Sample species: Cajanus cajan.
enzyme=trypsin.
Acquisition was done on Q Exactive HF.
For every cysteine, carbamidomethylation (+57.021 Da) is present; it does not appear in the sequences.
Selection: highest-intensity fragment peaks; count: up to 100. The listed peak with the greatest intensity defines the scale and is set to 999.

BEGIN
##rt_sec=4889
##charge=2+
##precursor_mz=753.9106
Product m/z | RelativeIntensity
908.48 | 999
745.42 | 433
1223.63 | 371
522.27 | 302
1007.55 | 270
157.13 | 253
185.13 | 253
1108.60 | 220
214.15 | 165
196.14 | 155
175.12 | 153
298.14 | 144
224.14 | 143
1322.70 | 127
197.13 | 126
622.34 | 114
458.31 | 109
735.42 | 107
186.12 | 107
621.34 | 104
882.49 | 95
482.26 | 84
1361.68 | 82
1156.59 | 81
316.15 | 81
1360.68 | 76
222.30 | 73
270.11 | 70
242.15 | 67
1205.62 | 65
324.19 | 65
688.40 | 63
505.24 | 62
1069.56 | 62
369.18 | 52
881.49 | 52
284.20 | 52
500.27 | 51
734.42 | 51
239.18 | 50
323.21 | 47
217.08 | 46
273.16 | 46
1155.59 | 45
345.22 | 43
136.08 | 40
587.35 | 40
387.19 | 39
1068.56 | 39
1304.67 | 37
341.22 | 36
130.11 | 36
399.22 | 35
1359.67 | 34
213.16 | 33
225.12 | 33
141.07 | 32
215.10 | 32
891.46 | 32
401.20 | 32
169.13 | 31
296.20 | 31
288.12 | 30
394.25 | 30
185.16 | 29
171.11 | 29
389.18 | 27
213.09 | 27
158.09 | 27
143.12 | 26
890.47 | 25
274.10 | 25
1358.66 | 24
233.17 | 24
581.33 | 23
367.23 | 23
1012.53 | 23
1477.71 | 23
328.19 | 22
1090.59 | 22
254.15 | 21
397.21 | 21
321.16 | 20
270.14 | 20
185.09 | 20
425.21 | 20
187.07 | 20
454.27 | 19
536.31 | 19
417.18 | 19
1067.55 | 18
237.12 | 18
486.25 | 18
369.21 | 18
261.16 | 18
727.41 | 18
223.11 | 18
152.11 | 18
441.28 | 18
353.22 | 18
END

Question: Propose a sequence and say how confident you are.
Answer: {"ALVDTVYGTELGIR": 0.99}

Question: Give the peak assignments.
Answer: imm Y = 136.08 | int(LG-CO) = 143.12 | a2 = 157.13 | y1-NH3 = 158.09 | int(LG) = 171.11 | y1 = 175.12 | b2 = 185.13 | int(LV-CO) = 185.16 | int(LV) = 213.16 | int(VD) = 215.10 | int(DT) = 217.08 | int(GTE-H2O) = 270.11 | b3 = 284.20 | int(GTE) = 288.12 | int(VDT-H2O) = 298.14 | int(VDT) = 316.15 | int(LVD) = 328.19 | y3 = 345.22 | b4 = 399.22 | int(GTEL) = 401.20 | y4-NH3 = 441.28 | y4 = 458.31 | b5-H2O = 482.26 | b5 = 500.27 | b6-H2O = 581.33 | y5 = 587.35 | y6 = 688.40 | y7-H2O = 727.41 | y7 = 745.42 | y8-H2O = 890.47 | y8-NH3 = 891.46 | y8 = 908.48 | y9 = 1007.55 | y10-H2O = 1090.59 | y10 = 1108.60 | y11-H2O = 1205.62 | y11 = 1223.63 | y12-H2O = 1304.67 | y12 = 1322.70

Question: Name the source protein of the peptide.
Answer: Plastid lipid-associated protein/fibrillin conserved domain-containing protein (KK1_039238, A0A151RAD9), residues 127 to 140.

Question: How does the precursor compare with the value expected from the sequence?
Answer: We calculate m/z 753.9118, so the error is -1.5 ppm.

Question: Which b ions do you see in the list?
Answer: b2, b3, b4 and b5.

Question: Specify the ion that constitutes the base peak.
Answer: The peak at m/z 908.48 is assigned to y8, which represents the last 8 residues (YGTELGIR), charge 1+.